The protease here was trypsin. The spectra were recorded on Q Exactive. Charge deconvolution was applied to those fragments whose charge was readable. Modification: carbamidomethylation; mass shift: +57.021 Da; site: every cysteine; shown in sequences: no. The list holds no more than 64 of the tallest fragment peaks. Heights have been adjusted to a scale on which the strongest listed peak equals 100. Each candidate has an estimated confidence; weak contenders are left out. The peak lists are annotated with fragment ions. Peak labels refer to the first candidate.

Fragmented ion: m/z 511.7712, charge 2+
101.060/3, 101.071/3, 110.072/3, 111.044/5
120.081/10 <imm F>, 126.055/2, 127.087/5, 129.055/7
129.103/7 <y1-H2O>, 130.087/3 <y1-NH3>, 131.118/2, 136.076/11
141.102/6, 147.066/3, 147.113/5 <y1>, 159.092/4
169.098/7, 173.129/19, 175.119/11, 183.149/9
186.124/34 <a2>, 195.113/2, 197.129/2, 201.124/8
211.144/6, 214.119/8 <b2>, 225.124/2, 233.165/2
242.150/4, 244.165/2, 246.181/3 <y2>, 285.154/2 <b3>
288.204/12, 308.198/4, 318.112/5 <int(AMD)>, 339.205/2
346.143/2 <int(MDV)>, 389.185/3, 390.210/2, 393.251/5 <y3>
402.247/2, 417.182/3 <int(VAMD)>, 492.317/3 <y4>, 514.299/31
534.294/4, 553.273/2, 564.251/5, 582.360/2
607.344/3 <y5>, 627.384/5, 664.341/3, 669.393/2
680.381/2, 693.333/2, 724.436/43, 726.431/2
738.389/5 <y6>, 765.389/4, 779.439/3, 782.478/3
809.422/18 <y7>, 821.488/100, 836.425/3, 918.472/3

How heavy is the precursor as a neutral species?
The expression (m/z − 1.00728) × 2 evaluates to 1021.528 Da.

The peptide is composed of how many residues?
A total of 9 residues.

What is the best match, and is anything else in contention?
NVAMDVFVK (99%)

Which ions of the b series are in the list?
b2 and b3.

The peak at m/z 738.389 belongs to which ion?
The peak at m/z 738.389 is assigned to y6, which represents the last 6 residues (MDVFVK), charge 1+.

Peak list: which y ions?
y1, y2, y3, y4, y5, y6 and y7.

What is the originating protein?
Retrotransposon hotspot (RHS) protein 1 (Tb927.5.295b, B2ZWB7), residues 98 to 106.